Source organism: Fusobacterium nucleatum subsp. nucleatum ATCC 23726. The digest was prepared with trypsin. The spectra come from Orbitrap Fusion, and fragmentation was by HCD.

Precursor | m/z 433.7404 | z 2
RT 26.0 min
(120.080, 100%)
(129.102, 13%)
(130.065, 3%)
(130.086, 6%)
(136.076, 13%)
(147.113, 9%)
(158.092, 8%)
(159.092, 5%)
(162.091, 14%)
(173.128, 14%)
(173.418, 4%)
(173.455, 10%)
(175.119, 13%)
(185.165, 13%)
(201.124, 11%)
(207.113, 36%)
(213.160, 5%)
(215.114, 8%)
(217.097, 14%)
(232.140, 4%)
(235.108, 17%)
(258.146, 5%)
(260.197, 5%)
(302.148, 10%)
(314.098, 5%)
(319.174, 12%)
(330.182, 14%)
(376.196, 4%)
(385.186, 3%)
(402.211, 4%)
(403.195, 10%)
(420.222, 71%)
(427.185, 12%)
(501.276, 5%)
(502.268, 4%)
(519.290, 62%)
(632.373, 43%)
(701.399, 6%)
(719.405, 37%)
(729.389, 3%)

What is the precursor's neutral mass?
Neutral mass: 865.466 Da; formula: (m/z − 1.00728) × 2.

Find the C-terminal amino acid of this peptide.
Arginine, R.

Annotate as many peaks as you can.
175.119 [y1], 232.140 [y2], 319.174 [y3], 420.222 [y4], 519.290 [y5], 632.373 [y6], 719.405 [y7], 235.108 [b2], 158.092 [y1-NH3], 215.114 [y2-NH3], 302.148 [y3-NH3], 402.211 [y4-H2O], 403.195 [y4-NH3], 501.276 [y5-H2O], 502.268 [y5-NH3], 701.399 [y7-H2O], 217.097 [b2-H2O], 330.182 [b3-H2O], 207.113 [a2], 173.128 [internal SL-CO], 185.165 [internal LV-CO], 201.124 [internal SL], 213.160 [internal LV], 120.080 [Imm-F]

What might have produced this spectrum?
#1 FSLVTSGR: high

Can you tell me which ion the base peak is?
The peak at m/z 120.080 comes from Imm-F, that is, the immonium ion of phenylalanine.